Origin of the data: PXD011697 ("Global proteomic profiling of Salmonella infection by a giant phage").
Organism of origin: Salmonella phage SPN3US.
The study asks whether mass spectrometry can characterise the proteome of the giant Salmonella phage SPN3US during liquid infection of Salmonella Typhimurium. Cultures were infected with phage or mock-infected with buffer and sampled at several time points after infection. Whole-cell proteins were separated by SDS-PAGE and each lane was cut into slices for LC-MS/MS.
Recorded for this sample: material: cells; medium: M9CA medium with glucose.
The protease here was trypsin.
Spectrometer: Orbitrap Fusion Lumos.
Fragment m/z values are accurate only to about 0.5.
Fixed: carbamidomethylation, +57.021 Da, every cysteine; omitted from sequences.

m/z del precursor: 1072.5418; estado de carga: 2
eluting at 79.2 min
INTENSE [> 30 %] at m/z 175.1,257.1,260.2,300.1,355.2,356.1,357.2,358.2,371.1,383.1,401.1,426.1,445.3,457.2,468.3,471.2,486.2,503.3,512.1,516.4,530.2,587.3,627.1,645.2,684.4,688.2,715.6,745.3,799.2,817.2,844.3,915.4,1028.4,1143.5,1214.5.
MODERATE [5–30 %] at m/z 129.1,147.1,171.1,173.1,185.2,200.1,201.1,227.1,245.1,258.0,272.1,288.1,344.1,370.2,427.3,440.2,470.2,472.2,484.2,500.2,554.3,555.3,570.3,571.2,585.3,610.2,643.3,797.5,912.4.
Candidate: (+26.02)-SGETEDATIADLAVGTAAGQIK
Probability correct: 90%
Calculated monoisotopic mass: 2143.0645 Da
Precursor mass error: +2.1 ppm
Intensity explained: 50%
Cleavages seen: 18 of 21
Precursor neutral mass: 2143.069 Da
Order not fixed by the main ion series: S1-G2, A7-T8, G19-Q20
Assignments: 147.1 = y1, 171.1 = b2, 260.2 = y2, 272.1 = a3, 300.1 = b3, 370.2 = y3-18, 383.1 = b4-18, 401.1 = b4, 445.3 = y4, 512.1 = b5-18, 516.4 = y5, 530.2 = b5, 570.3 = y6-17, 587.3 = y6, 627.1 = b6-18, 645.2 = b6, 688.2 = y7, 745.3 = y8, 799.2 = b8-18, 817.2 = b8, 844.3 = y9, 912.4 = b9-18, 915.4 = y10, 1028.4 = y11, 1143.5 = y12, 1214.5 = y13